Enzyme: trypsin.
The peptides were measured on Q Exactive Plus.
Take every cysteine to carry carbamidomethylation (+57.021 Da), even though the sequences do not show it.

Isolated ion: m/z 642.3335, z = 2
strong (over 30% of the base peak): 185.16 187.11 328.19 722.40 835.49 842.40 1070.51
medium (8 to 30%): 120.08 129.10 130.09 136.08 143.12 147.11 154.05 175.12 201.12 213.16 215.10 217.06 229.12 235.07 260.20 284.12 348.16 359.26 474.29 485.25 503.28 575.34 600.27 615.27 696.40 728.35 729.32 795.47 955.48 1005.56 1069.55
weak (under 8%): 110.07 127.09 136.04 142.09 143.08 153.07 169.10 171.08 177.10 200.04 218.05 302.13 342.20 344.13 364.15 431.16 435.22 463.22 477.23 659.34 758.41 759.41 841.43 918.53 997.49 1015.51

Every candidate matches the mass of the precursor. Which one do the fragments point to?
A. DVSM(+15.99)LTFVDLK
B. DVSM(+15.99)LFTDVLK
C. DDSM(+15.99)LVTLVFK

Answer B: DVSM(+15.99)LFTDVLK.

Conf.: confident
Interpreted peaks: {"147.11": "y1", "260.20": "y2", "359.26": "y3", "474.29": "y4", "575.34": "y5", "722.40": "y6", "835.49": "y7", "1069.55": "y9", "215.10": "b2", "302.13": "b3", "129.10": "y1-H2O", "130.09": "y1-NH3", "918.53": "y8-CH4SO", "1005.56": "y9-CH4SO", "284.12": "b3-H2O", "431.16": "b4-H2O", "187.11": "a2", "328.19": "int DVL", "348.16": "int SM(+15.99)L", "364.15": "int FTD", "477.23": "int LFTD", "120.08": "immonium F"}